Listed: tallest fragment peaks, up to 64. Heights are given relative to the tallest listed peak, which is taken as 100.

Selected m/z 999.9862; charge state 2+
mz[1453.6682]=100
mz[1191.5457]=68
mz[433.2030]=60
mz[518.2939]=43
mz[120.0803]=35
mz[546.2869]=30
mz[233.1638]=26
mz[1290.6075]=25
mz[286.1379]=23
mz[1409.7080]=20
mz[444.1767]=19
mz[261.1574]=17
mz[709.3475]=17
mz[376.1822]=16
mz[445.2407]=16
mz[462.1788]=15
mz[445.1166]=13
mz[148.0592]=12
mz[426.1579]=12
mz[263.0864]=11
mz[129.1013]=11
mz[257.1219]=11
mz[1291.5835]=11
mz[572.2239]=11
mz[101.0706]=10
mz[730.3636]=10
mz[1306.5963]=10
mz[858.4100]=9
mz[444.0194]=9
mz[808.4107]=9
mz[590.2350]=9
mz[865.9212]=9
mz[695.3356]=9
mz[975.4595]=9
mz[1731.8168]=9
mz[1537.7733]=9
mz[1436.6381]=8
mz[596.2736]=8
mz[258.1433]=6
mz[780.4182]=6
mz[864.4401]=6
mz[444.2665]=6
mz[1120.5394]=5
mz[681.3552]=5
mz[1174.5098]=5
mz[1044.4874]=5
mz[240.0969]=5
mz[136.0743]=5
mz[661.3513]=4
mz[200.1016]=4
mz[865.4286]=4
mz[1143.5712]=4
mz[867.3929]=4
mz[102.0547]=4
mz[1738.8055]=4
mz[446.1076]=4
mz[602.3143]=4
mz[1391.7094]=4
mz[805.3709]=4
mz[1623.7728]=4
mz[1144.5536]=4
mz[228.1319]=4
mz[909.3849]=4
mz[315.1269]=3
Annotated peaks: y1 = 148.0592; y2 = 263.0864; y4 = 462.1788; y5 = 590.2350; y9 = 975.4595; y11 = 1191.5457; y11 2+ = 596.2736; y12 = 1290.6075; y13 = 1453.6682; y15 = 1623.7728; y16 = 1738.8055; b2 = 261.1574; b3 = 376.1822; b4 = 433.2030; b5 = 546.2869; b6 = 709.3475; b7 = 808.4107; b13 = 1409.7080; b14 = 1537.7733; y5-H2O = 572.2239; y11-NH3 = 1174.5098; y13-NH3 = 1436.6381; b13-H2O = 1391.7094; a2 = 233.1638; a5 = 518.2939; a6 = 681.3552; a7 = 780.4182; int. QA = 200.1016; int. VQ = 228.1319; int. QQ = 257.1219; int. EK = 258.1433; int. LDG = 286.1379; int. QAD = 315.1269; imm. Q = 101.0706; imm. E = 102.0547; imm. F = 120.0803; imm. Y = 136.0743
Call: FLDGIYVSEKGTVQQADE
How sure: 0.99
Lower-ranked matches: none in contention
Mods: none; Formula: C88H135N21O32; Calculated monoisotopic mass: 1997.9582 Da; Precursor mass error: -0.2 ppm; Explained intensity: 76%; Cleavages seen: 11 of 17; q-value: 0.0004; Stretches of unproven order: F1-L2, S8-E9, K10-V13, Q15-A16

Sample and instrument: The study's record names Homo sapiens and Mus musculus. The sample: method: HCD, Orbitrap MS/MS peak list (MaxQuant). The protease here was trypsin. Charge deconvolution was applied to those fragments whose charge was readable.